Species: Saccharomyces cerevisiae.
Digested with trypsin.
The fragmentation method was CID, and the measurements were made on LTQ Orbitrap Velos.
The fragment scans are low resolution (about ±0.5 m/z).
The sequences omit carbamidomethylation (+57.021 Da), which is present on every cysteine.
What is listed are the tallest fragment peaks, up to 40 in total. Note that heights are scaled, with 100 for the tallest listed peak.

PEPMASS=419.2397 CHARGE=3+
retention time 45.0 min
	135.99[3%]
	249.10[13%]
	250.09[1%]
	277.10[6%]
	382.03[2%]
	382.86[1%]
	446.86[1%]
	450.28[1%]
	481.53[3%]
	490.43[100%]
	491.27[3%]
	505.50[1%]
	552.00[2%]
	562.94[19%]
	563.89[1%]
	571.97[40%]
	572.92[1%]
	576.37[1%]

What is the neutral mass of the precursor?
1254.697 Da, found by subtracting 1.00728 from the m/z and multiplying the difference by 3.

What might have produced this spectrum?
IYSESLLFKR
Estimated confidence: 0.99

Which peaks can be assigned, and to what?
- 135.99: Y immonium
- 249.10: a2
- 277.10: b2
- 490.43: y8²⁺
- 562.94: y9-H2O²⁺
- 571.97: y9²⁺